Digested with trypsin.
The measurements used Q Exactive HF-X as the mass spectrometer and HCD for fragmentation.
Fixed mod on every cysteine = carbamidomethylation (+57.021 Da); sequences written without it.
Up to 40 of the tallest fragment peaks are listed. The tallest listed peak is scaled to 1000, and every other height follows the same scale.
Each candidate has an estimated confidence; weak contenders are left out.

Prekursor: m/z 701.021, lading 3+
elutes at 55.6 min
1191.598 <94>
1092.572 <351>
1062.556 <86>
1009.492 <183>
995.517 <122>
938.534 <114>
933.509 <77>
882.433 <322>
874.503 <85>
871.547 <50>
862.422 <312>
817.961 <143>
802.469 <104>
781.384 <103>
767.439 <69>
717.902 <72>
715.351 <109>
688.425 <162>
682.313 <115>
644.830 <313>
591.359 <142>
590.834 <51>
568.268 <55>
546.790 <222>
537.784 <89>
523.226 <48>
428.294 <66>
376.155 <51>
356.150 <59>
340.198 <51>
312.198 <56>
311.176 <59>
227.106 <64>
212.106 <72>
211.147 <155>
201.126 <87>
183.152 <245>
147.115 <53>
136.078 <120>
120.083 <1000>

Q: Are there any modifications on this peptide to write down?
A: No modifications to list.

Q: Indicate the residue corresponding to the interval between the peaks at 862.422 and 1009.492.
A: The observed gap, 147.070, agrees with the residue mass of phenylalanine (F), 147.068.

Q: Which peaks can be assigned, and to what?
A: {"120.083": "immonium F", "136.078": "immonium Y", "147.115": "y1", "201.126": "int. TV", "212.106": "b2", "312.198": "int. PLT", "376.155": "int. PYD", "523.226": "int. PYDF", "537.784": "y9-H2O^2", "546.790": "y9^2", "568.268": "y4", "682.313": "y5", "715.351": "b6", "781.384": "y6", "862.422": "b7", "882.433": "y7", "995.517": "y8", "1009.492": "b8", "1092.572": "y9"}

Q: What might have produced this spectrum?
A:
#1 NPKPYDFFPLTVNYEEK	confident
Likely co-fragmented peptide: LPEEMNPFLGVR/2 at m/z 701.38, with b2 211.147, y6 688.425, y7 802.469, y8 933.509, y9 1062.556, y10 1191.598